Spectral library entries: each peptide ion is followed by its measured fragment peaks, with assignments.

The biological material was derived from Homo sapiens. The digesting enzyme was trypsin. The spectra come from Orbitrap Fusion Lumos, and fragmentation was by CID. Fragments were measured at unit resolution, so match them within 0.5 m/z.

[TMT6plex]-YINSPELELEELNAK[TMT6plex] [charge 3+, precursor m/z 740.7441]
281.09, 3
372.23, 6
376.34, 46 y1
377.30, 6 y1 iso1
429.26, 3
447.41, 23 y2
448.37, 8 y2 iso1
501.09, 3
503.22, 4
504.40, 9
505.38, 12
513.45, 20
515.52, 3
523.76, 6
524.43, 3
543.42, 3 y3-H2O
544.36, 13 y3-NH3
545.39, 4 y3-NH3 iso1
560.53, 6
561.41, 43 y3
562.42, 17 y3 iso1
572.03, 5
588.31, 15 b8^2 or y8^2
588.91, 14
617.55, 4
618.47, 6
620.40, 2 b3
642.16, 4
645.22, 29 b9^2
650.92, 18
657.50, 6 y4-NH3
658.45, 3
673.08, 3
674.51, 11 y4
675.49, 6 y4 iso1
683.39, 3
684.32, 3
688.54, 3
689.55, 5
692.43, 3
700.66, 4
701.42, 4
702.65, 4
707.49, 6 b4
708.48, 7
709.39, 11 b10^2 or y10^2
710.01, 25
711.22, 3
722.39, 3
723.33, 2
725.32, 6
729.35, 11
731.34, 3
732.23, 3
765.33, 3
767.05, 7
768.00, 7
773.24, 4
773.87, 13 b11^2
774.49, 44
786.56, 6
793.92, 3
801.28, 7
802.75, 17
803.60, 9
804.53, 4
817.72, 3
818.59, 3
820.62, 8
823.47, 3
830.88, 40 b12^2
838.92, 5
840.19, 3
854.93, 3
857.46, 4
858.11, 3 y13^2
859.31, 15
865.62, 2
887.99, 5
897.21, 4
914.46, 5
915.55, 5
916.58, 3
921.68, 26
922.86, 11
923.60, 100
925.47, 4
932.68, 4 y6
933.62, 7 b6
934.55, 3 b6 iso1
994.71, 3
1046.70, 6 b7
1047.66, 5
1092.60, 3
1175.69, 11 b8
1176.68, 13
1288.80, 5 b9
1289.72, 7
1333.77, 5
1418.85, 3
Estimated confidence: 99%

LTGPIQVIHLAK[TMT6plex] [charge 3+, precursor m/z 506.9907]
187.14, 4 a2
215.16, 7 b2
254.19, 2
349.22, 5 y4^2
376.30, 8 y1
377.26, 3 y1 iso1
403.21, 1
405.80, 2 y5^2
416.70, 8
435.71, 35 y10^3
447.39, 3 y2
455.37, 5 y6^2
458.05, 2
469.35, 12 y11^3
471.43, 1
472.48, 2
480.60, 7 b9^2
486.34, 5
489.20, 2
490.97, 1
492.39, 1
495.28, 4
497.78, 2
501.06, 24 precursor-H2O^3
519.36, 7 y7^2
536.87, 1
560.48, 2
572.47, 1
575.82, 2
608.31, 2
609.39, 3
610.36, 3
624.50, 12 y9^2
653.01, 100 y10^2
694.58, 1
699.49, 2
703.59, 14 y11^2
708.54, 8
Estimated confidence: 99%

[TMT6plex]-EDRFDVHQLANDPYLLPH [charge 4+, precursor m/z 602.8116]
230.19, 1
233.18, 1
235.13, 5 y2-H2O
253.14, 9 y2
261.09, 1
359.25, 1
366.27, 3 y3
370.28, 19 y6^2
374.24, 1
376.31, 3
382.63, 1
410.38, 2
419.64, 16
427.84, 3 y7^2
442.74, 1
446.81, 5 b5^2
448.08, 6
457.36, 15 b9^3
474.34, 1
479.37, 5 y4
481.05, 21 b10^3
487.35, 1
489.38, 1
509.73, 1
519.06, 12 b11^3
532.31, 1
542.27, 2
545.63, 1
551.66, 15
557.44, 100 b12^3
558.57, 1
564.90, 11 b7^2
569.60, 1
574.71, 1
577.84, 1
578.82, 2
580.44, 1
581.70, 3
584.13, 2
584.99, 1
586.36, 1
587.63, 2
589.77, 9 b13^3
590.97, 3
591.63, 1
594.00, 7
623.53, 1
628.20, 1
629.01, 11 b8^2
631.89, 1
634.79, 8
638.42, 5
642.43, 5 y5
643.51, 1 y5 iso1
644.15, 15 b14^3
645.58, 2
650.31, 1
666.70, 1
672.51, 3
676.14, 2
681.84, 15 b15^3
684.28, 2
685.38, 6 b9^2
686.01, 2
691.16, 2
701.04, 1
702.57, 2
713.84, 2
716.41, 1
719.55, 5
721.06, 9 b10^2
727.08, 7
728.71, 1
739.46, 29 y6
740.43, 6 y6 iso1
752.01, 2
758.80, 2
759.48, 1
760.43, 1
777.91, 6 b11^2
778.51, 4
826.70, 4
835.64, 38 b12^2
854.52, 3 y7
883.81, 1
884.54, 1
957.08, 1
965.69, 4 b14^2
968.51, 6 y8
969.50, 1 y8 iso1
1022.21, 4 b15^2
1039.60, 3 y9
Estimated confidence: 99%